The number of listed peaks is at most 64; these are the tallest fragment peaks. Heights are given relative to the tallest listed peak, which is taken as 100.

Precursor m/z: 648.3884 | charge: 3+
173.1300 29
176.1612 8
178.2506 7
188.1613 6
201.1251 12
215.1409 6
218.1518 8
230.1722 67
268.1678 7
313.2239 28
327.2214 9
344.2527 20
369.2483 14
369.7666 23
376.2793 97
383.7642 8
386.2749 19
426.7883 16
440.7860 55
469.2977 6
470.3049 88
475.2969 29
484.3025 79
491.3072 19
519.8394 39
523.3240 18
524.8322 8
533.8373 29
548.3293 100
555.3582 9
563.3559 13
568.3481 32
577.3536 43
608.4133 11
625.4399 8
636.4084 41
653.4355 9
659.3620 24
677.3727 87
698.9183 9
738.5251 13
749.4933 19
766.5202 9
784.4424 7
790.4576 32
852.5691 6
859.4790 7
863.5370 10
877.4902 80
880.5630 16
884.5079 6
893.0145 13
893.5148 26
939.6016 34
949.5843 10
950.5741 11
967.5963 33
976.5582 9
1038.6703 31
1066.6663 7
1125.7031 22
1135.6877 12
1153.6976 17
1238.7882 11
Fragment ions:
  376.2793 y1
  491.3072 y2
  548.3293 y3
  677.3727 y4
  790.4576 y5
  877.4902 y6
  976.5582 y7
  386.2749 b1
  653.4355 b4
  327.2214 b4^2
  766.5202 b5
  383.7642 b5^2
  880.5630 b6
  440.7860 b6^2
  967.5963 b7
  484.3025 b7^2
  1066.6663 b8
  533.8373 b8^2
  1153.6976 b9
  577.3536 b9^2
  784.4424 b13^2
  659.3620 y4-18
  859.4790 y6-18
  523.3240 b3-17
  636.4084 b4-17
  749.4933 b5-17
  863.5370 b6-17
  949.5843 b7-18
  950.5741 b7-17
  475.2969 b7-18^2
  524.8322 b8-18^2
  1135.6877 b9-18
  568.3481 b9-18^2
  625.4399 a4
  738.5251 a5
  852.5691 a6
  939.6016 a7
  1038.6703 a8
  1125.7031 a9
  173.1300 int(SL-28)
  201.1251 int(SL)
  268.1678 int(PGL)
  230.1722 cleaved tag
Rank 1: [+229.1629]-RPGLINSVSLEGDK[+229.1629]
P(correct): 0.99
Modified residues: a TMT 6/10/11-plex tag on the N-terminus and a TMT 6/10/11-plex tag on K14
Formula: C79[13C]8H149N21[15N]2O26
Share of listed intensity explained: 77%
Backbone bonds with an ion: 11 of 13
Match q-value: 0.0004
Observed mass: 1942.143 Da
Stretches of unproven order: P2-L4

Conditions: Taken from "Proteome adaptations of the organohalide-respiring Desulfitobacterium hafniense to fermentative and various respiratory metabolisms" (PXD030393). The specimen is from Desulfitobacterium hafniense DCB-2. Recorded for this sample: strain: DCB-2; material: cells; extract: OFF-Gel peptide fraction; fraction: 06. Enzyme used for proteolysis: trypsin. The instrument was Orbitrap Fusion Lumos, and the fragmentation method was HCD.